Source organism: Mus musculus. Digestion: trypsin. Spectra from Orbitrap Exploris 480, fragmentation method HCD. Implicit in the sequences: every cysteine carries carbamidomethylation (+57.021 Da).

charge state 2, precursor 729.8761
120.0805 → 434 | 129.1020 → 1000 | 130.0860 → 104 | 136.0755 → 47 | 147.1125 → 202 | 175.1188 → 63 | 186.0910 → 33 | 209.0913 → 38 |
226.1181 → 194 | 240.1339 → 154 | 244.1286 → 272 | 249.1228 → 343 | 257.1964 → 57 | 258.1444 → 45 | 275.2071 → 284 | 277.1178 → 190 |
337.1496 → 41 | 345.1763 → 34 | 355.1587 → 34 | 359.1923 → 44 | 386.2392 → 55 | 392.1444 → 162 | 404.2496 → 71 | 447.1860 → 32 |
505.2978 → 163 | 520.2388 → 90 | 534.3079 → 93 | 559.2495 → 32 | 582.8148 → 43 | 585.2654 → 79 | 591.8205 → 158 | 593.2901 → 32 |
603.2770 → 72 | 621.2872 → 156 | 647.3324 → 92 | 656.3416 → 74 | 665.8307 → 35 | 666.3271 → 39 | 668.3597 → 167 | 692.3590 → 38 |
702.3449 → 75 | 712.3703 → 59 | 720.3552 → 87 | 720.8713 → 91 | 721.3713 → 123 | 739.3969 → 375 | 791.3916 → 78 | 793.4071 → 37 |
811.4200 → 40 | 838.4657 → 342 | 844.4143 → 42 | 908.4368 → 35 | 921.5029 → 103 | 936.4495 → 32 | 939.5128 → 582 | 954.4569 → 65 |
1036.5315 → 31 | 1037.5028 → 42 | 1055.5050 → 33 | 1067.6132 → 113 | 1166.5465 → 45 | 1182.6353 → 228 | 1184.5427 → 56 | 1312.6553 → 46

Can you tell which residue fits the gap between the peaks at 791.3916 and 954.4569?
The two peaks differ by 163.0653; this matches tyrosine (Y), residue mass 163.0633.

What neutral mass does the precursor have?
By the relation M = (m/z − 1.00728) × 2, M is 1457.738 Da.

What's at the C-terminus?
K, lysine.

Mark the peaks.
- y1+ +K, 147.1125
- y2+ +K, 275.2071
- y3+ +E, 404.2496
- y4+ +T, 505.2978
- y5+ +Y, 668.3597
- y6+ +A, 739.3969
- y7+ +V, 838.4657
- y8+ +T, 939.5128
- y9+ +K, 1067.6132
- y9++, 534.3079
- y10+ +D, 1182.6353
- y10++, 591.8205
- y11++ +E, 656.3416
- b2+ +FE, 277.1178
- b3+ +D, 392.1444
- b4+ +K, 520.2388
- b5+ +T, 621.2872
- b6+ +V, 720.3552
- b7+ +A, 791.3916
- b8+ +Y, 954.4569
- b9+ +T, 1055.5050
- b10+ +E, 1184.5427
- y1-H2O+, 129.1020
- y1-NH3+, 130.0860
- y2-H2O+, 257.1964
- y3-H2O+, 386.2392
- y8-H2O+, 921.5029
- y10-H2O++, 582.8148
- y11-H2O++, 647.3324
- b5-H2O+, 603.2770
- b6-H2O+, 702.3449
- b8-H2O+, 936.4495
- a2+, 249.1228
- a5+, 593.2901
- a6+, 692.3590
- prec-H2O++, 720.8713
- internal EK-H2O, 240.1339
- internal DK, 244.1286
- internal EK, 258.1444
- internal DKT, 345.1763
- internal TEK, 359.1923
- Imm-F, 120.0805
- Imm-Y, 136.0755
- prec-H2O++ 13C, 721.3713

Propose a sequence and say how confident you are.
FEDKTVAYTEKK (very high, 99%)

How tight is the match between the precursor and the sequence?
We calculate m/z 729.8774, so the error is -1.8 ppm.

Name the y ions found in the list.
y1, y2, y3, y4, y5, y6, y7, y8, y9, y10 and y11.

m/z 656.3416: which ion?
m/z 656.3416: y11++, the last 11 residues (EDKTVAYTEKK), charge 2+.

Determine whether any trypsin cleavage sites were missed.
Yes, 2: after K4 and K11.